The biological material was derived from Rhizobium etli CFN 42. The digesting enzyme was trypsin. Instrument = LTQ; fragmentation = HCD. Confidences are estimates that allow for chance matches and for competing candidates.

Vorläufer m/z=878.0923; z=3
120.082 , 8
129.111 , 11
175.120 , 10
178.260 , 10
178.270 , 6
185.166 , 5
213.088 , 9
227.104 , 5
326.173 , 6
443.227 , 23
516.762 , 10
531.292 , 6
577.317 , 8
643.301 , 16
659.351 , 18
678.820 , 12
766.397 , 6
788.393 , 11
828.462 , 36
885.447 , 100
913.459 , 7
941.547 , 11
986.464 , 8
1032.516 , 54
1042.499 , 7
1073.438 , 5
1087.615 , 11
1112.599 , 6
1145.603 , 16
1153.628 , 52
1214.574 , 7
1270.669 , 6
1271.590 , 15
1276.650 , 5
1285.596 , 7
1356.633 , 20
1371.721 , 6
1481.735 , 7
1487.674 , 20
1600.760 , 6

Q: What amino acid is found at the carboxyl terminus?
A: It is arginine (R).

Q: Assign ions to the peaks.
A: y1 (175.120) | y5 (531.292) | y7 (659.351) | y8 (788.393) | y9 (885.447) | y9++ (443.227) | y10 (1032.516) | y10++ (516.762) | y11 (1145.603) | y12 (1276.650) | b7 (766.397) | b8 (913.459) | b9 (1042.499) | b11 (1285.596) | b11++ (643.301) | b12 (1356.633) | b12++ (678.820) | b13 (1487.674) | b14 (1600.760) | a2 (185.166) | PE internal (227.104) | F immonium (120.082)

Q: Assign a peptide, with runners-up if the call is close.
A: LVLDHGMFEQDAMIFPEGAGEGLR 99%
Probably co-isolated: IGHSLAEYDLDGPLPDLPISDQLR (3+), giving y7 (828.462) | y8 (941.547) | b9 (986.464) | y10 (1153.628) | b11 (1214.574) | b12 (1271.590) | b14 (1481.735)